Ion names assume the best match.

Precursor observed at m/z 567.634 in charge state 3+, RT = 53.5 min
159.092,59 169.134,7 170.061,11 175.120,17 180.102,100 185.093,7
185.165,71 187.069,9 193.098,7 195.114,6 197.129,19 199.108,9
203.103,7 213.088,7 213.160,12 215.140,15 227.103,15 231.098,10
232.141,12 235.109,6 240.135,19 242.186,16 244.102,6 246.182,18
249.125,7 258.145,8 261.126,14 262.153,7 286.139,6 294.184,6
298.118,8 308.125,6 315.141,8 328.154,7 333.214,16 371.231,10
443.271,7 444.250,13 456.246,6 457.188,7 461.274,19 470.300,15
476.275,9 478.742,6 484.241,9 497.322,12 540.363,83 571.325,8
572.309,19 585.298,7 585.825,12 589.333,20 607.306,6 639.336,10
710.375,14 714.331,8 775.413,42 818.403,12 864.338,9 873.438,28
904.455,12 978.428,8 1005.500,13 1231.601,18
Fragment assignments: 185.165 = a2, 159.092 = immonium W, 775.413 = y6, 589.333 = y5, 461.274 = y4, 572.309 = y5-NH3, 246.182 = y2, 1231.601 = y10, 333.214 = y3, 470.300 = b4, 1005.500 = y8, 444.250 = y4-NH3, 904.455 = y7, 213.160 = b2, 371.231 = internal IKE, 484.241 = internal KEPE, 571.325 = y5-H2O, 328.154 = internal PET
Likeliest peptide: VIKEPETEWQQSVK
Confidence in the match: 0.99
Elemental formula: C76H121N19O25; Calculated monoisotopic mass: 1699.8781 Da; Backbone bonds with an ion: 9 of 13; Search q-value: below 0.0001; Species: Bombyx mori; Precursor neutral mass: 1699.880 Da; Order not fixed by the main ion series: V1-I2, K3-E4, P5-E6, V13-K14

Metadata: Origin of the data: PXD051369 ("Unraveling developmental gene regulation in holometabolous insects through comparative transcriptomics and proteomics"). The biological source of the sample is Bombyx mori. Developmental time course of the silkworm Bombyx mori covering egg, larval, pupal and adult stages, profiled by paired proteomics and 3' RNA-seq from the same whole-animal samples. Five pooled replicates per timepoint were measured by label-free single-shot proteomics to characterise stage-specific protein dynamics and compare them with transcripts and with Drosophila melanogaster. The sample: material: whole animal; time: pupa, day 3 post-pupation; stage: pupa. Digested with trypsin. How were the spectra acquired? On Orbitrap Exploris 480, using HCD.